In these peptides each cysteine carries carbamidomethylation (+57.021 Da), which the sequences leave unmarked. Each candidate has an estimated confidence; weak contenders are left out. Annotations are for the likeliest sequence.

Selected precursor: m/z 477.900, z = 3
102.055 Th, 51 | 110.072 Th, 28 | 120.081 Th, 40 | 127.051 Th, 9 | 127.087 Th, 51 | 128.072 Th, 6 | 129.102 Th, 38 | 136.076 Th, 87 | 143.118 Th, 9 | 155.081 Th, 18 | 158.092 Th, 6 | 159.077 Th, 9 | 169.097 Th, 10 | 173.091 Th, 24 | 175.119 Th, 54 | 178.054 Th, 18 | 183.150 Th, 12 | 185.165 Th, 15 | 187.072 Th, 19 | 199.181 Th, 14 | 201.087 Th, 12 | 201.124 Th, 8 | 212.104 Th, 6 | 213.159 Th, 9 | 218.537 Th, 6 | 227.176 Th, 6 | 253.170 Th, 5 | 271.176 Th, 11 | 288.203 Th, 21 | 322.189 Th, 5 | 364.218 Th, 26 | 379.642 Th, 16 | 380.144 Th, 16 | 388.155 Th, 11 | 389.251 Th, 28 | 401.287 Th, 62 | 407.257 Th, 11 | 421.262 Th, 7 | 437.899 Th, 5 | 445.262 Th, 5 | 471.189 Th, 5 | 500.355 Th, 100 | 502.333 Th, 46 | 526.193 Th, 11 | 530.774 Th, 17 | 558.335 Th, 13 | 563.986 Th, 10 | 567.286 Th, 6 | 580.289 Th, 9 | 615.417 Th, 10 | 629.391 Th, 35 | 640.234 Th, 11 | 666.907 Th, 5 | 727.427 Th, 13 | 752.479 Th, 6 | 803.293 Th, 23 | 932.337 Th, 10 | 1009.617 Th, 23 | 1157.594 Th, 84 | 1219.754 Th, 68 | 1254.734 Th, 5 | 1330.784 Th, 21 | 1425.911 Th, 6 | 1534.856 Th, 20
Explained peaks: [(102.06, "immonium E"), (110.07, "immonium H"), (136.08, "immonium Y"), (158.09, "y1-NH3"), (175.12, "y1"), (271.18, "y2-NH3"), (288.20, "y2"), (401.29, "y3"), (500.36, "y4"), (526.19, "b5"), (629.39, "y5"), (640.23, "b6"), (803.29, "b7"), (932.34, "b8")]
Candidate peptides: {"GDSHENYEVLLR": "very high, 99%"}
Monoisotopic mass: 1430.6790 Da
Cleavages seen: 7 of 11
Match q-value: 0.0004
Stretches of unproven order: G1-E5

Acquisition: Sample origin: Pseudomonas aeruginosa BWHPSA046. Conditions of this sample: strain: PAO1; material: total cell lysate; extract: streptavidin enrichment of desthiobiotin-clicked proteins. Proteolysis was carried out with trypsin. Mass spectrometer: Q Exactive Plus. The software merged each recognised isotope cluster into one peak at charge 1.